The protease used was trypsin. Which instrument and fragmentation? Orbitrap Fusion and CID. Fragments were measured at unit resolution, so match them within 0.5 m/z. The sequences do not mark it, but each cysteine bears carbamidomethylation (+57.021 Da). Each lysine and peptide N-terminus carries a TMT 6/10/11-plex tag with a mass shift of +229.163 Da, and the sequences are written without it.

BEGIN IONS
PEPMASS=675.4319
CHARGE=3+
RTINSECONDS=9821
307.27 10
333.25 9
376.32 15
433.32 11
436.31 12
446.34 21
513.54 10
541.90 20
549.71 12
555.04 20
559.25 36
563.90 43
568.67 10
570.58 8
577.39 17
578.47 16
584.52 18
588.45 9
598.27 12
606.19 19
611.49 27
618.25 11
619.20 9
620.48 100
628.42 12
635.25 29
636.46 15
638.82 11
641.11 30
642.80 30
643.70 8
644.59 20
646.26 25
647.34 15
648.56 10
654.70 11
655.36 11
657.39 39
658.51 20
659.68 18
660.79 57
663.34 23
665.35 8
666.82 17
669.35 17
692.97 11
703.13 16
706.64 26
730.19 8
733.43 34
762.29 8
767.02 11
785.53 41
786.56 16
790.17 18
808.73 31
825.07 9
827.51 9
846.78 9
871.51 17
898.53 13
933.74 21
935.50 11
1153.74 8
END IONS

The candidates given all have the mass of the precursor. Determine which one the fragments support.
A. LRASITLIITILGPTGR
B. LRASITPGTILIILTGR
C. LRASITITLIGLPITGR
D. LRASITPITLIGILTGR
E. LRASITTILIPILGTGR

LRASITPGTILIILTGR (B). Match counts for b and y ions: 10 for A, 17 for B, 10 for C, 13 for D and 8 for E.

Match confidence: 99%
Fragment ions:
333.25,y3 +TGR
446.34,y4 +L
559.25,y5 +I
785.53,y7 +LI
898.53,y8 +I
1153.74,y11 +PGT
577.39,y11++
657.39,b4
871.51,b6 +IT
436.31,b6++
513.54,b8++ +PG
563.90,b9++ +T
620.48,b10++ +I
733.43,b12++ +LI
790.17,b13++ +I
846.78,b14++ +L
655.36,y6-NH3
658.51,b4 M+1
786.56,y7 M+1